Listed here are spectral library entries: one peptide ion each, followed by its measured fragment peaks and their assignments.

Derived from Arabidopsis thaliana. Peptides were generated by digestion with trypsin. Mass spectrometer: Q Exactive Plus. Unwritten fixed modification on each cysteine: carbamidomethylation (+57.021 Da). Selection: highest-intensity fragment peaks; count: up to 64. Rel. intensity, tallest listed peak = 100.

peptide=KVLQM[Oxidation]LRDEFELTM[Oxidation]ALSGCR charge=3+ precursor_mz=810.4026
(129.102,100),
(789.391,41),
(789.076,36) prec-CH4SO+++,
(479.201,35) y4,
(663.326,33) y6,
(1069.505,27),
(592.280,26) y5,
(703.362,22) b11++,
(911.414,20) y8,
(1102.010,20),
(625.370,19),
(1101.523,18) y18++,
(887.943,17),
(746.357,17),
(677.370,17),
(1070.530,16),
(847.398,16),
(183.148,14),
(979.592,14),
(1151.541,14),
(952.450,14),
(1119.569,13),
(120.080,12) imm(F),
(392.164,12) y3,
(762.425,12),
(136.075,12),
(759.907,12) b12++,
(175.118,12) y1,
(866.509,11),
(804.738,11) prec-NH3+++,
(228.169,10) b2,
(1119.036,10) b19-H2O++,
(1152.060,10),
(664.318,9),
(244.163,9),
(1024.495,9) y9,
(912.402,9),
(805.061,9),
(1037.529,8),
(738.458,8),
(1038.005,8),
(783.390,7),
(767.740,7),
(1151.058,7) y19++,
(1012.988,7),
(1044.988,6) y17++,
(197.163,6),
(960.471,6),
(1166.561,6),
(341.254,6) b3,
(211.143,6) b2-NH3,
(1002.010,6),
(980.955,6) y16++,
(671.356,6),
(147.111,6),
(638.828,6) b10++,
(768.063,6),
(773.399,6),
(565.306,5) b9++,
(694.843,5) b11-NH3++,
(212.103,5),
(762.944,5),
(981.443,5),
(528.245,5)
Confidence: 99%